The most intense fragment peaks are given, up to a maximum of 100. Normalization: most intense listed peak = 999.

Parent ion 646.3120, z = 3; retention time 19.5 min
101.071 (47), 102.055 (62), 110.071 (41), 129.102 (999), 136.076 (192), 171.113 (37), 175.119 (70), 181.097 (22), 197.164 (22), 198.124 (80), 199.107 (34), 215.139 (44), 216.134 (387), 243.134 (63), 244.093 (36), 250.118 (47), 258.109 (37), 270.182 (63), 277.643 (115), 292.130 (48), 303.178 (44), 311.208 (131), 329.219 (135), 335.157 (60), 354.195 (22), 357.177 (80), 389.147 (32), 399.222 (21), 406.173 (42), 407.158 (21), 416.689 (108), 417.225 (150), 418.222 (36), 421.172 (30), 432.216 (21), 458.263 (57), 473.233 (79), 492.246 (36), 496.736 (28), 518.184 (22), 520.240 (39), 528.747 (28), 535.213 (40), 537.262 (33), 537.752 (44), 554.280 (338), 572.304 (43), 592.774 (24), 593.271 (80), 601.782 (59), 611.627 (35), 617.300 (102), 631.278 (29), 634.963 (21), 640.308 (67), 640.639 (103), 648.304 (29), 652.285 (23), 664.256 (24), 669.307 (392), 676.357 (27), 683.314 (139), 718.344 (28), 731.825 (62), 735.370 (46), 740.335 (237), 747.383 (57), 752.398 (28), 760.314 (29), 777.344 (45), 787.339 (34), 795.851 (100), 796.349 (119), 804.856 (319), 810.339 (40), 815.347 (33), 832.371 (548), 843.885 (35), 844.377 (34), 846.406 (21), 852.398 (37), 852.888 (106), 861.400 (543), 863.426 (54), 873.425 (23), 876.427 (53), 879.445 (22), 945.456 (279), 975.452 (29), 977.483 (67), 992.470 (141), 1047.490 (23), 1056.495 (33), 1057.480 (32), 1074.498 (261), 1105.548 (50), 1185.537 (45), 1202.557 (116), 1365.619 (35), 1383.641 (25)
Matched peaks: y1 (175.12), y2 (303.18), y3 (417.23), y4 (554.28), y4²⁺ (277.64), y5 (669.31), y5²⁺ (335.16), y6 (832.37), y6²⁺ (416.69), y7 (945.46), y7²⁺ (473.23), y8 (1074.50), y8²⁺ (537.75), y9 (1202.56), y9²⁺ (601.78), y10 (1365.62), y10²⁺ (683.31), y11²⁺ (740.34), y12²⁺ (804.86), y13²⁺ (861.40), y14³⁺ (617.30), b2 (216.13), b3 (329.22), b4 (458.26), b5 (572.30), b6 (735.37), b7 (863.43), b7²⁺ (432.22), b8 (992.47), b8²⁺ (496.74), b9 (1105.55), b11 (1383.64), y5-NH3 (652.29), y6-NH3 (815.35), y8-H2O (1056.50), y8-NH3 (1057.48), y8-H2O²⁺ (528.75), y9-NH3 (1185.54), y9-H2O²⁺ (592.77), y9-NH3²⁺ (593.27), y11-NH3²⁺ (731.83), y12-H2O²⁺ (795.85), y12-NH3²⁺ (796.35), y13-H2O²⁺ (852.40), y13-NH3²⁺ (852.89), b2-H2O (198.12), b2-NH3 (199.11), b3-H2O (311.21), b6-NH3 (718.34), b7-NH3 (846.41), b8-NH3 (975.45), precursor-H2O³⁺ (640.31), precursor-NH3³⁺ (640.64), internal-LE-CO (215.14), internal-LE (243.13), internal-EN (244.09), internal-QE (258.11), internal-YQ (292.13), internal-LEN (357.18), internal-ENY-H2O (389.15), internal-NYQ (406.17), internal-ENY (407.16), internal-YQE (421.17), internal-LENY (520.24), internal-ENYQ (535.21), imm(Q) (101.07), imm(E) (102.06), imm(H) (110.07), imm(Y) (136.08)
Rank 1: SKLENYQELYDHNQR (confident, 99%)
Calculated monoisotopic mass: 1935.9075 Da
Error: +3.4 ppm
Bonds covered: 14 of 14
Protein: DNA mismatch repair protein MutS domain protein (Celly_2831, F0RBJ8)
Residues: 570-584
Precursor neutral mass: 1935.914 Da
Residues whose order the peaks leave open: none

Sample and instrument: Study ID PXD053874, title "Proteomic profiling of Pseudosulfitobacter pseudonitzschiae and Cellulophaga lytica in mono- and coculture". The study's record names Cellulophaga lytica and Pseudosulfitobacter pseudonitzschiae. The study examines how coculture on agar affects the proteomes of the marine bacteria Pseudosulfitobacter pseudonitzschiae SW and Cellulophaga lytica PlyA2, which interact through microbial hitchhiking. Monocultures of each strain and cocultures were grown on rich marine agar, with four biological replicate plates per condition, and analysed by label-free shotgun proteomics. The sample: material: cells from agar colonies; medium: RMAR agar (1.2% agar). The enzyme used for digestion was trypsin. Setup: Orbitrap Exploris 480, HCD.